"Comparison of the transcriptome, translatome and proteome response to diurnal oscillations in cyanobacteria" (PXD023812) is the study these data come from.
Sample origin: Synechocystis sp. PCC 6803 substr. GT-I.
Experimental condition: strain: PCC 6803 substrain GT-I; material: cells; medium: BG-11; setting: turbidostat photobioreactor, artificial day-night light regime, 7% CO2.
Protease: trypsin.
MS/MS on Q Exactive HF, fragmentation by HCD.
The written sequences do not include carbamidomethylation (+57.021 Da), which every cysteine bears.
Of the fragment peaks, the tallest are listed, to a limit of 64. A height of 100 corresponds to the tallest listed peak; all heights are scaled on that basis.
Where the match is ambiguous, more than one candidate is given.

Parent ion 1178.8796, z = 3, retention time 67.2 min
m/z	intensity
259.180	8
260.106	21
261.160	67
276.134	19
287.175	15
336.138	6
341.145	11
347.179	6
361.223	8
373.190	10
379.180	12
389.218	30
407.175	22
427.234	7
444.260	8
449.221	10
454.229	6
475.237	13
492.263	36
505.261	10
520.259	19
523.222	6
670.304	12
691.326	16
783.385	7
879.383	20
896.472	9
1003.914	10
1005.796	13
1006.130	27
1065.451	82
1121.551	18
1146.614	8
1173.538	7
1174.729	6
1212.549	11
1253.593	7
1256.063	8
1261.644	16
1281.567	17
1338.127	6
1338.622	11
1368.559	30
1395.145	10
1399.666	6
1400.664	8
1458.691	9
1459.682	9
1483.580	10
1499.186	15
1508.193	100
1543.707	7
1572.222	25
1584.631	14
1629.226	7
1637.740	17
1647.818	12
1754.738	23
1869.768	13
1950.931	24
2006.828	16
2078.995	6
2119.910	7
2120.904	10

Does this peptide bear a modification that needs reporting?
Yes, namely deamidation on N23.

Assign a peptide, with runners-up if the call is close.
FLMGAPENLTDLLLHDGLTDSTN(deam)GEGMGEQTEK
ID confidence: 0.98

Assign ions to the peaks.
{"505.26": "y4", "691.33": "y6", "879.38": "y8", "1065.45": "y10", "1368.56": "y13", "1483.58": "y14", "1584.63": "y15", "1754.74": "y17", "1869.77": "y18", "2006.83": "y19", "1003.91": "y19 2+", "2119.91": "y20", "1173.54": "y22 2+", "1338.13": "y25 2+", "1395.15": "y26 2+", "1508.19": "y28 2+", "1543.71": "y29 2+", "1572.22": "y30 2+", "1637.74": "y31 2+", "261.16": "b2", "449.22": "b4", "520.26": "b5", "1499.19": "y28-H2O 2+", "1629.23": "y31-NH3 2+", "492.26": "a5", "260.11": "int(MGA)", "341.15": "int(PEN)", "373.19": "int(LMGA)", "454.23": "int(PENL)", "670.30": "int(PENLTD)", "1338.62": "y25 2+ M+1", "2120.90": "y20 M+1"}